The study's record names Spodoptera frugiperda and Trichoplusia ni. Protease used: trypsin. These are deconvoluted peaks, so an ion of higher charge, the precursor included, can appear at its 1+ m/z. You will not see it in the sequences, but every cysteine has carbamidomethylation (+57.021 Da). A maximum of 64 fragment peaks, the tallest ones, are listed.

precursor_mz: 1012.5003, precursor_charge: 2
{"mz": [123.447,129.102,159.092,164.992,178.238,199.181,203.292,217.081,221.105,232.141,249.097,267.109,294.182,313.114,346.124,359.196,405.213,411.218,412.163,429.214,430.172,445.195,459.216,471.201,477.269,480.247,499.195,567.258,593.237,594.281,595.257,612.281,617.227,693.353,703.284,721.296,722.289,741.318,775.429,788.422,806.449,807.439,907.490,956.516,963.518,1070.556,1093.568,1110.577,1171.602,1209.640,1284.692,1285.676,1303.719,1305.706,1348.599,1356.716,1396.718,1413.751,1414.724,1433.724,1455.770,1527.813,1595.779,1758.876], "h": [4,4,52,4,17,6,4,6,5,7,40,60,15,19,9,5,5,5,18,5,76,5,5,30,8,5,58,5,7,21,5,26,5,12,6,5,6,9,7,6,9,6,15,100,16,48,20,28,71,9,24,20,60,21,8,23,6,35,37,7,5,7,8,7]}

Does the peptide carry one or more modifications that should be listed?
No, nothing to report.

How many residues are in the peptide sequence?
It contains 17 residues.

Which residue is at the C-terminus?
K = lysine.

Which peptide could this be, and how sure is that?
EHYYQPLWTLVGGGEFK (99%)

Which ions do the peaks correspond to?
129.102: y1-H2O
159.092: imm. W
249.097: b2-H2O
267.109: b2
294.182: y2
405.213: y3-H2O
412.163: b3-H2O
430.172: b3
480.247: y4
593.237: b4
693.353: y7
703.284: b5-H2O
721.296: b5
806.449: y8
907.490: y9
1093.568: y10
1303.719: y12
1413.751: y13-H2O
1414.724: y13-NH3

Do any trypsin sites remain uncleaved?
None.

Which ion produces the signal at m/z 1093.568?
At m/z 1093.568 the ion is y10, which denotes the last 10 residues (WTLVGGGEFK), charge 1+.

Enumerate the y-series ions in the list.
y2, y4, y7, y8, y9, y10 and y12.

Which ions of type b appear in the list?
b2, b3, b4 and b5.